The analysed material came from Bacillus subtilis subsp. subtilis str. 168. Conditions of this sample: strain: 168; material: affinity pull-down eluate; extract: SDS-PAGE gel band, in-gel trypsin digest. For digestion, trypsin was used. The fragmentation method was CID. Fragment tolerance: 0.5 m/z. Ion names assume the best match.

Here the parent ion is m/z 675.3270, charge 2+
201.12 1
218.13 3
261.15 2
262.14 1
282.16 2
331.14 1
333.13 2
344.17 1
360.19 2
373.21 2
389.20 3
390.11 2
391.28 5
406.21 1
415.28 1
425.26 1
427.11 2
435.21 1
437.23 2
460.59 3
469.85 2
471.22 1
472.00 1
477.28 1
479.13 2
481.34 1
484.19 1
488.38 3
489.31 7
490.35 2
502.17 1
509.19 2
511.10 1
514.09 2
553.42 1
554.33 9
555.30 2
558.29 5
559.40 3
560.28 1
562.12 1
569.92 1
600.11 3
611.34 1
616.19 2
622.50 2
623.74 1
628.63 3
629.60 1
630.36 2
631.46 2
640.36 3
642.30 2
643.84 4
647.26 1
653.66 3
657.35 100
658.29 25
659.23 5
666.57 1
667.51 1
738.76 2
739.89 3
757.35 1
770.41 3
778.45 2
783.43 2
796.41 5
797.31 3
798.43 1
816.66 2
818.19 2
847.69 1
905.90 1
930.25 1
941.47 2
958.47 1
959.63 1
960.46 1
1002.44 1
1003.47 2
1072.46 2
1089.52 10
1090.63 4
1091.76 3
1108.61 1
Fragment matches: y3-18 (373.21), y3 (391.28), y4 (554.33), y4 13C (555.30), b7 (796.41), b7 13C (797.31), y9 (1089.52), y9 13C (1090.63)
Peptide: M[Oxidation]ISGEYVYPFK
Estimated confidence: 0.90
Theoretical neutral mass: 1348.6373 Da | Precursor mass error: +1.6 ppm | Share of listed intensity explained: 13% | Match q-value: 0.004 | From protein: Mannose-6-phosphate isomerase ManA (manA, O31646) | Protein positions: 278-288 | Protein's organism: Bacillus subtilis | Order not shown by the fragments: M1-I2, S3-V7, P9-K11